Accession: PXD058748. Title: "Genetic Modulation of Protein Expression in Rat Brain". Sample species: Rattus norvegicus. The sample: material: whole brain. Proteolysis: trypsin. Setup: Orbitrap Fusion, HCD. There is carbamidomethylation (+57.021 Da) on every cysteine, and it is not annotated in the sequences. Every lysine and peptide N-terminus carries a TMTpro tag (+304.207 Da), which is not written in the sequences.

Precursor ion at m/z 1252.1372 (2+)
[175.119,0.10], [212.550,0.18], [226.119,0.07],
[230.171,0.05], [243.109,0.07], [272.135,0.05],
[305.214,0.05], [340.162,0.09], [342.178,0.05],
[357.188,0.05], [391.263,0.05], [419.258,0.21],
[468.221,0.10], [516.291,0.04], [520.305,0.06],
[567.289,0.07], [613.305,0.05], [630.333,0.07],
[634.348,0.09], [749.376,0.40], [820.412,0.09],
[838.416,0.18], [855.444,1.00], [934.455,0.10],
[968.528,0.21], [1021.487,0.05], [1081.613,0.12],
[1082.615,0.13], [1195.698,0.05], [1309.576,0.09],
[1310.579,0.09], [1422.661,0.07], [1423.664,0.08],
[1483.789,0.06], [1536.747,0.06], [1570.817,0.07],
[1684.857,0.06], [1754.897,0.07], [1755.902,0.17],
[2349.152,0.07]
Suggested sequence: NTNDANSCQIIIPQNQVNR (0.99)
Elemental formula: C96[13C]7H172N32[15N]2O36S | Matched intensity: 83% | Bond coverage: 14 of 18 | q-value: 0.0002 | Neutral mass: 2502.260 Da
Interpreted peaks: 175.12 y1 | 516.29 y4 | 630.33 y5 | 855.44 y7 | 968.53 y8 | 1081.61 y9 | 1754.90 y15 | 419.26 b1 | 520.31 b2 | 634.35 b3 | 749.38 b4 | 820.41 b5 | 934.46 b6 | 1021.49 b7 | 1309.58 b9 | 1422.66 b10 | 272.14 y2-17 | 613.31 y5-17 | 838.42 y7-17 | 391.26 a1 | 226.12 internal PQ | 243.11 internal QN | 340.16 internal PQN | 342.18 internal NQV | 468.22 internal PQNQ | 567.29 internal PQNQV | 305.21 whole tag | 1082.62 y9 isotope | 1310.58 b9 isotope | 1423.66 b10 isotope